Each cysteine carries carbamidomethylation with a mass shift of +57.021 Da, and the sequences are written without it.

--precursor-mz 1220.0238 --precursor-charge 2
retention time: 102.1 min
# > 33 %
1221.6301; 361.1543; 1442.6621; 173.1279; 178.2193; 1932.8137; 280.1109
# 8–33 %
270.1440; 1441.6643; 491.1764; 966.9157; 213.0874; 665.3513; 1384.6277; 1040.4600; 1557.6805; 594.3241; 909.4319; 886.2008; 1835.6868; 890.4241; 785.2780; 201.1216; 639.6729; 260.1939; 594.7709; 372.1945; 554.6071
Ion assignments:
y2 +IK 260.1939
y5 +GNY 594.3241
y6 +A 665.3513
y8 +ED 909.4319
y12 1384.6277
y13 +G 1441.6643
b2 +SI 201.1216
b3 +C 361.1543
a2 173.1279
PDYD internal 491.1764
First choice: SICFPDYDGPNTYEDAGNYIK
Conf.: good
Modifications: only the fixed ones
Molecular formula: C108H151N25O38S
Error: -1.7 ppm
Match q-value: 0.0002
Cleavage: one end was not made by the enzyme

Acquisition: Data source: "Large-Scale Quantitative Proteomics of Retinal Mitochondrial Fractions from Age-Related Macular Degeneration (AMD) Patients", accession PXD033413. The sample was taken from Homo sapiens. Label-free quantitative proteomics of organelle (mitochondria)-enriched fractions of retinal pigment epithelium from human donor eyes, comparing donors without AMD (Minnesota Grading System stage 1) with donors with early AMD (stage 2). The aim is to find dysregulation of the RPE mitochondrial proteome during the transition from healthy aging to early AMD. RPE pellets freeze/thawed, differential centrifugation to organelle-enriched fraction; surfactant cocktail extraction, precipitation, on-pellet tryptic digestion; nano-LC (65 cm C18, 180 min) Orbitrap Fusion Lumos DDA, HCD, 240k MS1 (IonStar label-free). Digestion of the proteins employed trypsin. Analysis was carried out on Orbitrap Fusion Lumos.